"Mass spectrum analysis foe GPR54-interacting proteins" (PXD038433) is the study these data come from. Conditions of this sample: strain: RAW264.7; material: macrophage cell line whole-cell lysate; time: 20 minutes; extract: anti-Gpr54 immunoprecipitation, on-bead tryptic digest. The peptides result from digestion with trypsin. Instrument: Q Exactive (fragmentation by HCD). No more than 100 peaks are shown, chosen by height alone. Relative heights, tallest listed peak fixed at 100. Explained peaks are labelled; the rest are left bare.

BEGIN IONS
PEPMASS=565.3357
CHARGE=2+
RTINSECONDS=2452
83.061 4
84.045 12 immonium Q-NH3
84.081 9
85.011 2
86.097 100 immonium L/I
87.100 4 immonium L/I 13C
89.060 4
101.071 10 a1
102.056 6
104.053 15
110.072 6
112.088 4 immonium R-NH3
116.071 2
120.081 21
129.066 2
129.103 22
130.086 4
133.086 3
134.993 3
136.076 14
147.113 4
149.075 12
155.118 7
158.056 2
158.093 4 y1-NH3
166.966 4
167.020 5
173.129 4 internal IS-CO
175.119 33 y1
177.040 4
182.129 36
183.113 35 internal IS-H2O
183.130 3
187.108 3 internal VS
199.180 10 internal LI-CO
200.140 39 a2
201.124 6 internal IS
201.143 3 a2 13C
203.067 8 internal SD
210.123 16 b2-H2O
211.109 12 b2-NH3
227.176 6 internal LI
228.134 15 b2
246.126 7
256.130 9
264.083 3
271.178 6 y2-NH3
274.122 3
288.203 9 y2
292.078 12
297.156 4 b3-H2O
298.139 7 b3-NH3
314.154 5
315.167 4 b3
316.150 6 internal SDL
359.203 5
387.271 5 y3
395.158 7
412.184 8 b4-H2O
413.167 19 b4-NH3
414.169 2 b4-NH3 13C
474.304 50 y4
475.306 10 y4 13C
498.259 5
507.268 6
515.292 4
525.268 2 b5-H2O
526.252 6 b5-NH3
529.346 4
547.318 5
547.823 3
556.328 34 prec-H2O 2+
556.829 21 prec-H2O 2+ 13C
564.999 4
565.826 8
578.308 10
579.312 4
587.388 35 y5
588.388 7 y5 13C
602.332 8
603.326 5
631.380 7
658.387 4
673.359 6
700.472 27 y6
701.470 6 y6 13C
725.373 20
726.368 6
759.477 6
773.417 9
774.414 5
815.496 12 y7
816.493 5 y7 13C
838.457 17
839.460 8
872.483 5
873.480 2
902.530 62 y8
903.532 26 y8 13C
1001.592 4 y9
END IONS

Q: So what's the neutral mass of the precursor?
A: 1128.657 Da = 2 × (m/z − 1.00728).

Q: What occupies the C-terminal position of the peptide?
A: The residue is arginine (R).

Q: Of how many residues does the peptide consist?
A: Peptide length = 10 residues.

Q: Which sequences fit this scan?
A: QVSDLISVLR
Estimated probability: 0.99
Looks chimeric with: MC[Carbamidomethyl]LFAGFQR/2 at m/z 565.27, with b2 292.078, y4 507.268, y5 578.308, y6 725.373, y7 838.457